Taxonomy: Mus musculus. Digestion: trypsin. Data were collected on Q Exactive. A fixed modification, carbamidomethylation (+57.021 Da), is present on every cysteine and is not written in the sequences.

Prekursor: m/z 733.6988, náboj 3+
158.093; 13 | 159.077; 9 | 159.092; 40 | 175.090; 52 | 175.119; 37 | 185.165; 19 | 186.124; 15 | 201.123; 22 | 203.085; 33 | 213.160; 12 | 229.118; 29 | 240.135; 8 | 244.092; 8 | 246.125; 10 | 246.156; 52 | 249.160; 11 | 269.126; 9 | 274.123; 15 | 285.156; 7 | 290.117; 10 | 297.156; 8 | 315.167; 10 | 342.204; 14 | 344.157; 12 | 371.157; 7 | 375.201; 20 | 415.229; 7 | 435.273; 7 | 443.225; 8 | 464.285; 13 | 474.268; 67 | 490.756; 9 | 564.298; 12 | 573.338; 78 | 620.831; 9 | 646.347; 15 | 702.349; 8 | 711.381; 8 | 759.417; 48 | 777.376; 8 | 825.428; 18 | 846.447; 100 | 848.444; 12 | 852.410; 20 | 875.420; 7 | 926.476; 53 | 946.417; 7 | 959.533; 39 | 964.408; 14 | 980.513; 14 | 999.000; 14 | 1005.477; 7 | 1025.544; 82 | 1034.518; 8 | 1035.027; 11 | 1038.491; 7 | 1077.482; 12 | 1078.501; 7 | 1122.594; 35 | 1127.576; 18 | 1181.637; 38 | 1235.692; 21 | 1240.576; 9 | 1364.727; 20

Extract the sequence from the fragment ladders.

The neutral mass of the precursor (m/z 733.6988, 3+) is 2198.075 Da.

The y-ion series, read from the C-terminus, with a start of 19.018 (water plus a proton):
y1 175.119: +156.101 = R
y2 246.156: +71.037 = A
y3 375.201: +129.045 = E
y4 474.268: +99.067 = V
y5 573.338: +99.070 = V
y6 759.417: +186.079 = W
y7 846.447: +87.030 = S
y8 959.533: +113.086 = L/I
y9 1122.594: +163.061 = Y
y10 1235.692: +113.098 = L/I
y11 1364.727: +129.035 = E
From: last y ion; to: whole peptide (MH+); difference: 834.35 = residues not identified by this step

For the b series, read from the N-terminus and start from a proton (1.007):
b2 203.085: +202.078 = a gap that may be A + M, or D + S, or T + T (this step gives no order)
b3 290.117: +87.032 = S
b ion 964.408: +674.291 = residues not identified by this step
b ion 1077.482: +113.074 = L/I

Given the precursor mass, the b ion at 290.117 and the y ion at 1364.727 break bonds that are 545.25 apart: residues not identified by this step

So far the sequence reads [202.078 Da]S[545.25 Da]ELYLSWVVEAR, with masses in place of the unread parts. Each L may be isoleucine.

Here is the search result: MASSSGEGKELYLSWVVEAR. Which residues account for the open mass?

- MA: calculated 202.078, observed 202.078
- SSGEGK: calculated 545.245, observed 545.25
Total: 2198.068 Da calculated, 2198.075 Da from the precursor.

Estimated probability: 99%
Assignments: y1 at 175.119, y2 at 246.156, y3 at 375.201, y4 at 474.268, y5 at 573.338, y6 at 759.417, y7 at 846.447, y8 at 959.533, y9 at 1122.594, y10 at 1235.692, y11 at 1364.727, y18++ at 999.000, y19++ at 1034.518, b2 at 203.085, b3 at 290.117, b10 at 964.408, b11 at 1077.482, y1-NH3 at 158.093, a2 at 175.090, int(AS) at 159.077, int(GK) at 186.124, int(LS) at 201.123, int(VE) at 229.118, int(GEG) at 244.092, int(EGK-H2O) at 297.156, int(EGK) at 315.167, imm. W at 159.092, y19++ 13C at 1035.027